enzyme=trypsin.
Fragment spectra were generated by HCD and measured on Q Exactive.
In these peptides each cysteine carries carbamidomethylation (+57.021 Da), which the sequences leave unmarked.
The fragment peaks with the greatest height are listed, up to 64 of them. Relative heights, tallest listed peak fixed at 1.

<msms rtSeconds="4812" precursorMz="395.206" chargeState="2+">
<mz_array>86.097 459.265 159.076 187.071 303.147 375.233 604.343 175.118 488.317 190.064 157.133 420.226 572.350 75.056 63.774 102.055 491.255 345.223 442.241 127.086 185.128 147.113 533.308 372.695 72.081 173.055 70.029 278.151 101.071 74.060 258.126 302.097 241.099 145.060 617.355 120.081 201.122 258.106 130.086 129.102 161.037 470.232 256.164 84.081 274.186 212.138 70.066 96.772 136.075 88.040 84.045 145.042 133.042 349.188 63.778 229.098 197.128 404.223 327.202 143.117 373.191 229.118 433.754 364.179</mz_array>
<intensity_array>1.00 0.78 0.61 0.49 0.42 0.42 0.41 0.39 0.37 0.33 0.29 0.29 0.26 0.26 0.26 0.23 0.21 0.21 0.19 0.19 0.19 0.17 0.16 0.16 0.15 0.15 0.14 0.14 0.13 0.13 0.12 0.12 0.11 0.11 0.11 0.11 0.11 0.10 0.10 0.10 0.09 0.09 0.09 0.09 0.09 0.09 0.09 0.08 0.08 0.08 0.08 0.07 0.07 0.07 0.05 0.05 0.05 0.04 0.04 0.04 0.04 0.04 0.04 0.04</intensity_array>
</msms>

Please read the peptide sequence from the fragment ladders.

The neutral mass of the precursor (m/z 395.206, 2+) is 788.397 Da.

y ions: C-terminus first, starting mass water plus a proton (19.018):
y1 175.118: +156.100 = R
y2 274.186: +99.068 = V
y3 375.233: +101.047 = T
y4 488.317: +113.084 = L/I
y5 617.355: +129.038 = possibly E
The whole peptide (MH+) lies 172.05 above the last y ion, matching a gap (could be D + G, in either order)

Reading the b ions from the N-terminus, with a proton (1.007) as the start:
b2 173.055: +172.048 = a gap (could be D + G, in either order)
b3 302.097: +129.042 = possibly E

Combined: {172.048}{129.042}LTVR. These steps give only the mass of each gap. L is written for L/I.

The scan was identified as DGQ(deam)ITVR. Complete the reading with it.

DG weighs 172.048, for the gap of 172.048.
Q(deam) weighs 129.043, for the gap of 129.042.
The whole peptide comes to 788.403 Da, against 788.397 measured.

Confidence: secure, 99%
Marked peaks: 175.118 (y1), 274.186 (y2), 375.233 (y3), 488.317 (y4), 617.355 (y5), 173.055 (b2), 302.097 (b3), 88.040 (a1), 145.060 (a2), 72.081 (imm(V)), 74.060 (imm(T)), 86.097 (imm(L/I))